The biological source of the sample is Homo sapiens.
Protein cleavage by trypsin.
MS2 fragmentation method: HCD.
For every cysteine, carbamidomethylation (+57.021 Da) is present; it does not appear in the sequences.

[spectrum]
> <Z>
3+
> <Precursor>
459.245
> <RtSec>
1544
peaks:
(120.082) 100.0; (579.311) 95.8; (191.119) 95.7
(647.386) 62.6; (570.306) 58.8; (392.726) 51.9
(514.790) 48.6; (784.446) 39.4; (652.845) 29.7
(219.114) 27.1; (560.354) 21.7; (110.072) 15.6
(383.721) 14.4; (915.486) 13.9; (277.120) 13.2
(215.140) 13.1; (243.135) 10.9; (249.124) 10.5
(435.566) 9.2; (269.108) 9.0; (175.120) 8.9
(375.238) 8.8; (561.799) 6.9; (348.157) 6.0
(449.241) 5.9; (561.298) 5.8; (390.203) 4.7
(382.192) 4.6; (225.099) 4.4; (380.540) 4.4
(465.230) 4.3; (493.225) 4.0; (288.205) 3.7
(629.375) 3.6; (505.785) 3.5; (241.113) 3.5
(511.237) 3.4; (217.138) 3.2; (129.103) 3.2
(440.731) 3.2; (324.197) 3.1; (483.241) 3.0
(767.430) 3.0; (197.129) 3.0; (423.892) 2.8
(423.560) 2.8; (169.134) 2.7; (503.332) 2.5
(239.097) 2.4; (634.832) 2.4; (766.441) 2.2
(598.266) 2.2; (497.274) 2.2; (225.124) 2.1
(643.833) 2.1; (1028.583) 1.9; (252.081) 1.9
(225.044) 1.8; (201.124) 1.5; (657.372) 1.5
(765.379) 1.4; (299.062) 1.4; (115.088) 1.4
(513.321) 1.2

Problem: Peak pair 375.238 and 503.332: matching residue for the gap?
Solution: The gap comes to 128.094. The residue that fits is lysine (K), residue mass 128.095.

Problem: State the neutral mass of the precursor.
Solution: Evaluating 3 × (m/z − 1.00728) gives 1374.713 Da.

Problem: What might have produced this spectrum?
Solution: AFELMHSGKSIR
Assignment confidence: 0.99

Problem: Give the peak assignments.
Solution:
- y1, 175.120
- y2, 288.205
- y3, 375.238
- y4, 503.332
- y5, 560.354
- y6, 647.386
- y6²⁺, 324.197
- y7, 784.446
- y7²⁺, 392.726
- y8, 915.486
- y9²⁺, 514.790
- y10²⁺, 579.311
- y11²⁺, 652.845
- y11³⁺, 435.566
- b2, 219.114
- b3, 348.157
- y6-H2O, 629.375
- y7-H2O, 766.441
- y7-H2O²⁺, 383.721
- y8-H2O²⁺, 449.241
- y9-H2O²⁺, 505.785
- y10-H2O²⁺, 570.306
- a2, 191.119
- int. SI, 201.124
- int. EL-CO, 215.140
- int. HS, 225.099
- int. EL-H2O, 225.124
- int. MH-CO, 241.113
- int. EL, 243.135
- int. FE-CO, 249.124
- int. MH, 269.108
- int. FE, 277.120
- int. LMH, 382.192
- int. FEL, 390.203
- int. ELMH, 511.237
- Imm-H, 110.072
- Imm-F, 120.082